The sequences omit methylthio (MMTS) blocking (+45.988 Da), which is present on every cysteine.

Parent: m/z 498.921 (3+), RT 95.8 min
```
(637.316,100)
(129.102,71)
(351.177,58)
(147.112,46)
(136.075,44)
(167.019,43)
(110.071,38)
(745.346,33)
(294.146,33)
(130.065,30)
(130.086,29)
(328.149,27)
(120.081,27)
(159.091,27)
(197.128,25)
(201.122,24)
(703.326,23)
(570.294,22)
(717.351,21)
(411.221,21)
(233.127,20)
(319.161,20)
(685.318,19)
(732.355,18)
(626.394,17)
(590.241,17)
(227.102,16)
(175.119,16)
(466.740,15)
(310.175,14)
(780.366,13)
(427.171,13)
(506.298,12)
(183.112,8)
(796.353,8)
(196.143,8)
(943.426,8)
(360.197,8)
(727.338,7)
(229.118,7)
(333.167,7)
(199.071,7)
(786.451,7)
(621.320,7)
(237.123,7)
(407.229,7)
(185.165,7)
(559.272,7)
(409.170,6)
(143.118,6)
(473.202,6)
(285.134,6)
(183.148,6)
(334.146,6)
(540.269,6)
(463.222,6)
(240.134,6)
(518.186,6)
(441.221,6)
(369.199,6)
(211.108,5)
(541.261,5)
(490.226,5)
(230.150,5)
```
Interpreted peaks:
y1-H2O 129.102
y1-NH3 130.086
Y immonium 136.075
y1 147.112
W immonium 159.091
y2 310.175
y5 2+ 319.161
internal PET 328.149
y3 411.221
internal DESW 518.186
y4 540.269
b5-H2O 541.261
b5 559.272
y5 637.316
a6 717.351
b6-H2O 727.338
b6 745.346
Assignment: KVDESWLPETYK [near certain, 99%]
Elemental formula: C69H103N15O22
Share of listed intensity explained: 42%
Backbone bonds with an ion: 7 of 11
Protein match: Increased recombination centers protein 22 (IRC22, P40006)
Residues: 213-224
Order not fixed by the main ion series: K1-S5

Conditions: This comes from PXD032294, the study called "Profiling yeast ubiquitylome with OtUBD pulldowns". The sample analysed here came from Saccharomyces cerevisiae. The sample: material: whole cell lysate, affinity pulldown eluate; medium: YPD; time: mid-exponential phase. The proteins had been digested by trypsin. The experiment used Q Exactive as its mass spectrometer.